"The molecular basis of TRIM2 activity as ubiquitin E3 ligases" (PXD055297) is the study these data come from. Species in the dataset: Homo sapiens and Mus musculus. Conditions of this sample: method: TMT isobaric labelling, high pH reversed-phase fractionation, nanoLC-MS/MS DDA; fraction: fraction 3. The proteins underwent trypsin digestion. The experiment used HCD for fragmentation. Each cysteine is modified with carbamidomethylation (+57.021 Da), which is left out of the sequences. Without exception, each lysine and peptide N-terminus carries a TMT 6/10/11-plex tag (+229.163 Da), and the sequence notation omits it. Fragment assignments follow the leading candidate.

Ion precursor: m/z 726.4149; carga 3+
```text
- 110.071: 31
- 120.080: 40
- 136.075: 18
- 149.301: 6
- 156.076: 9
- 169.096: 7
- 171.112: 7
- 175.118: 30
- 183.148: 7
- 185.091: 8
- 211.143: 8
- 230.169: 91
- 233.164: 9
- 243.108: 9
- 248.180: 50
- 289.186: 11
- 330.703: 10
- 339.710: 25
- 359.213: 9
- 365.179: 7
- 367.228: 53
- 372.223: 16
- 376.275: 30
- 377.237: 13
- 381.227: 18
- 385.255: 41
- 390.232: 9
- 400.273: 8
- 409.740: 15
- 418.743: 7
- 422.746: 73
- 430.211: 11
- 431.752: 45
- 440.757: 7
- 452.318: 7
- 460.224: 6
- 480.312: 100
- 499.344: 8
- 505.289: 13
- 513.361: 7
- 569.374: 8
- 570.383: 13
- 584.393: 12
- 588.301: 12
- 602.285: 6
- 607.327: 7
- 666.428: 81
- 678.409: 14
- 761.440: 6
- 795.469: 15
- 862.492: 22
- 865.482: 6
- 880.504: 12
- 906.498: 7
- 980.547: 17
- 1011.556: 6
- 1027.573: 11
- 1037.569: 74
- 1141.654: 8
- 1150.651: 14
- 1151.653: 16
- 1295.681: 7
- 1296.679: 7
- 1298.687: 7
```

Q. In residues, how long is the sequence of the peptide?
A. Residue count: 18.

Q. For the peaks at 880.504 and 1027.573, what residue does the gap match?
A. They sit 147.069 apart, and that matches phenylalanine (F) (residue mass 147.068).

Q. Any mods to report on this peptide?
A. The answer is no.

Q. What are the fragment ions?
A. {"b2": 480.312, "whole tag": 230.169, "y6": 666.428, "y10": 1037.569, "b1": 367.228, "b6-18^2": 431.752, "y3": 385.255, "imm F": 120.080, "imm H": 110.071, "y1": 175.118, "b4^2": 339.710, "b6-18": 862.492, "b5-18^2": 381.227, "y9": 980.547, "y11+i": 1151.653, "y7": 795.469, "y11": 1150.651, "b4": 678.409, "b7-18^2": 505.289, "b6": 880.504, "b3^2": 289.186, "b7": 1027.573, "b4-18^2": 330.703, "int. GGQ": 243.108, "b5^2": 390.232, "int. LP": 211.143, "y5": 569.374, "y8-17": 906.498, "b6^2": 440.757, "int. PA": 169.096, "a2": 452.318, "int. LP-28": 183.148, "int. IG": 171.112, "b5-18": 761.440}

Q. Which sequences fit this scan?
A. HLPTTTFIGGQEPALPLR - 99%

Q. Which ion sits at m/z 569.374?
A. Assignment for m/z 569.374: y5, i.e. the last 5 residues (ALPLR), charge 1+.

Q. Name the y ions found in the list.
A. y1, y3, y5, y6, y7, y9, y10 and y11.

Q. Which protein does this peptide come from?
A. 2-oxoglutarate dehydrogenase complex component E1 (Ogdh, Q60597, Mus musculus), residues 187 to 204.